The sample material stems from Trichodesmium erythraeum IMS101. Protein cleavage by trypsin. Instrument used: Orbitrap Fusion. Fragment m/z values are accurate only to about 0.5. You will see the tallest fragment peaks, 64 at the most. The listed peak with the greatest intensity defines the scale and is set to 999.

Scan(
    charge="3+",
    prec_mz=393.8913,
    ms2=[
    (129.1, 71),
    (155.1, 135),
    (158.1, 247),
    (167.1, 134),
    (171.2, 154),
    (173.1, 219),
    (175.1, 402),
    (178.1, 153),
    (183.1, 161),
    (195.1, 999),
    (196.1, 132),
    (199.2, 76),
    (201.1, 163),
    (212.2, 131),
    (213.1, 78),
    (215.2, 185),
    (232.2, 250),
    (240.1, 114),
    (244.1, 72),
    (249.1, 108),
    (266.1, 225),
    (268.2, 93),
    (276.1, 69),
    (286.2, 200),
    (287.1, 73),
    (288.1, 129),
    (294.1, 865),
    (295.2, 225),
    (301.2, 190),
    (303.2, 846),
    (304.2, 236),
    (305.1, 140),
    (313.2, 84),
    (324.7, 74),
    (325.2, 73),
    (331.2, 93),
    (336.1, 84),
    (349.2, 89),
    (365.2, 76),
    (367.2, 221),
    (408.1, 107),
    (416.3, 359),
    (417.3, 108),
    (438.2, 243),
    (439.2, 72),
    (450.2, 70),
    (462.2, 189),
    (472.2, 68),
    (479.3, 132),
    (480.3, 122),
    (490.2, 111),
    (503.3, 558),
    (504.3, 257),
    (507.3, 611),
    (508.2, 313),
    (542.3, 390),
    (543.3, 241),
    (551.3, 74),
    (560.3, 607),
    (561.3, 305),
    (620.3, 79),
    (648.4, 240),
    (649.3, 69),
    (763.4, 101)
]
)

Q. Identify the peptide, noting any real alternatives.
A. GHVVNIGSIAGR
ID confidence: very high, 99%

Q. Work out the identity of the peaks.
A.
- y1-NH3+, 158.1
- a2+, 167.1
- y1+, 175.1
- b2+, 195.1
- y2-NH3+, 215.2
- y2+, 232.2
- a3+, 266.1
- b3-H2O+, 276.1
- y3-NH3+, 286.2
- b3+, 294.1
- y3+, 303.2
- a4+, 365.2
- y4+, 416.3
- y4+ 13C, 417.3
- a5+, 479.3
- y5+, 503.3
- b5+, 507.3
- y6+, 560.3
- b6+, 620.3

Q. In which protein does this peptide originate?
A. Short-chain dehydrogenase/reductase SDR (Tery_0205, Q119Y0), residues 137 to 148.

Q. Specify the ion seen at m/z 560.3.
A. m/z 560.3 is assigned as y6+, that is, the last 6 residues (GSIAGR), charge 1+.

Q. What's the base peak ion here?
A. The ion at m/z 195.1 is b2+, corresponding to the first 2 residues (GH), charge 1+.

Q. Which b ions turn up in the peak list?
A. b2, b3, b5 and b6.